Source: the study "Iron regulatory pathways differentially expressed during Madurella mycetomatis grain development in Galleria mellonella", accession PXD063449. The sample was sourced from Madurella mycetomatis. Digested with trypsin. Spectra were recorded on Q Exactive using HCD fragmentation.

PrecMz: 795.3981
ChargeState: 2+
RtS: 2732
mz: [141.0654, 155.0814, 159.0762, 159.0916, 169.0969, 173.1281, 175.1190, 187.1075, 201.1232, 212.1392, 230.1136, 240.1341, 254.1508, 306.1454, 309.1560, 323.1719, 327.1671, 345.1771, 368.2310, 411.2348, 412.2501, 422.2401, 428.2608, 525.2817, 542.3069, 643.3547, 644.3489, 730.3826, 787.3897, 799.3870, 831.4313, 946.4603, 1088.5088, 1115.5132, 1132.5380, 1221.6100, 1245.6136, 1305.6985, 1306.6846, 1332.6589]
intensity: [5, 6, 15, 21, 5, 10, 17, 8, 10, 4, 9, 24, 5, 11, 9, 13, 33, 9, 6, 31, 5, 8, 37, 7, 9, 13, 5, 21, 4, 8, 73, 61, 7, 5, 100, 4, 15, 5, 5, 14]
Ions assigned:
b2-H2O	141.0654
internal-PG	155.0814
b2	159.0762
immonium W	159.0916
internal-VS-H2O	169.0969
internal-TV-CO	173.1281
y1	175.1190
internal-VS	187.1075
internal-TV	201.1232
b3-H2O	240.1341
internal-PGV	254.1508
b4-H2O	327.1671
b4	345.1771
y4-NH3	411.2348
y4	428.2608
y5-NH3	525.2817
y5	542.3069
y6	643.3547
b6	644.3489
y7	730.3826
y8	831.4313
y9	946.4603
y10-NH3	1115.5132
y10	1132.5380
y11	1245.6136
y12	1332.6589
Likeliest peptide: GTVSIWDTSTNPGVR, 99%
Mass error: -1.8 ppm
Share of listed intensity explained: 85%
Bond coverage: 11 of 14
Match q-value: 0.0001
Precursor neutral mass: 1588.782 Da
Order taken from the database: G1-T2, P12-V14